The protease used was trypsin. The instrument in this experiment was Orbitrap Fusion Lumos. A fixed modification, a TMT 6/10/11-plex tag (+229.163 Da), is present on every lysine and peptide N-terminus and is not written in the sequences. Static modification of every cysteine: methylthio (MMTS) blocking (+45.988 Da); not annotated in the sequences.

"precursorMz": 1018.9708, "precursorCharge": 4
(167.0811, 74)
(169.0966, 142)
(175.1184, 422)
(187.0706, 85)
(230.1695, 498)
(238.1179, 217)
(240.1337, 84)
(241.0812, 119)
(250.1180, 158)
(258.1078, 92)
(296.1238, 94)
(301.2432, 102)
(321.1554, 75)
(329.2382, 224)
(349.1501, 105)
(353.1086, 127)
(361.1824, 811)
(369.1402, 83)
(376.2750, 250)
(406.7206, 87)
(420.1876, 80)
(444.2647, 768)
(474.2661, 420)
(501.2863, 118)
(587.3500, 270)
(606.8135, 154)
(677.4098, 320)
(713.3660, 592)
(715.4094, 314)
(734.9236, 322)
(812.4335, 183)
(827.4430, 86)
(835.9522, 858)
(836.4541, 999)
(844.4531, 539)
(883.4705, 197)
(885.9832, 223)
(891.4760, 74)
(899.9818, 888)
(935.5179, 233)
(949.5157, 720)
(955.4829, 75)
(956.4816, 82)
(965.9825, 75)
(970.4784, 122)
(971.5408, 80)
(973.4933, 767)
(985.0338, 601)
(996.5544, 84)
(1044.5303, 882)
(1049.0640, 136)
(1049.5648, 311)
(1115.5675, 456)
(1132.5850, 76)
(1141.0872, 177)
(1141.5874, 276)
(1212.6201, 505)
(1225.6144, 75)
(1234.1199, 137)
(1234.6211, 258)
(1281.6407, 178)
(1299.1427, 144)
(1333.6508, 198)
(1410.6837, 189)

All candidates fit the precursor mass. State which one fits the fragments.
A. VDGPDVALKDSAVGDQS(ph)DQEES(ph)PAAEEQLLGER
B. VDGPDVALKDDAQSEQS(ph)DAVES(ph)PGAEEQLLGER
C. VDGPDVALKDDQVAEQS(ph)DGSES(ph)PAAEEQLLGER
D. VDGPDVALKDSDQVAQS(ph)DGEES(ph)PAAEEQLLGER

D
Totals of matched b and y ions: 21 for A, 18 for B, 20 for C and 25 for D.

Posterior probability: 99%
Annotated peaks: y1+ +R (175.1184), y3+ +GE (361.1824), y4+ +L (474.2661), y5+ +L (587.3500), y6+ +Q (715.4094), y7+ +E (844.4531), y8+ +E (973.4933), y9+ +A (1044.5303), y10+ +A (1115.5675), y11+ +P (1212.6201), y11++ (606.8135), b1+ +V (329.2382), b2+ +D (444.2647), b3+ +G (501.2863), b5+ +PD (713.3660), b6+ +V (812.4335), b7+ +A (883.4705), b8+ +L (996.5544), b9++ +K (677.4098), b10++ +D (734.9236), b12++ +SD (835.9522), b13++ +Q (899.9818), b14++ +V (949.5157), b15++ +A (985.0338), b16++ +Q (1049.0640), y8-H2O+ (955.4829), y12-H3PO4+ (1281.6407), y13-H3PO4+ (1410.6837), b12-NH3++ (827.4430), b13-NH3++ (891.4760), b18-H3PO4++ (1141.0872), b20-H3PO4++ (1234.1199), a1+ (301.2432), internal-PA (169.0966), internal-GE (187.0706), internal-PAA (240.1337), internal-EQ (258.1078), tag ion (230.1695), b12++ isotope (836.4541), y8-H2O+ isotope (956.4816), b16++ isotope (1049.5648), b18-H3PO4++ isotope (1141.5874), b20-H3PO4++ isotope (1234.6211)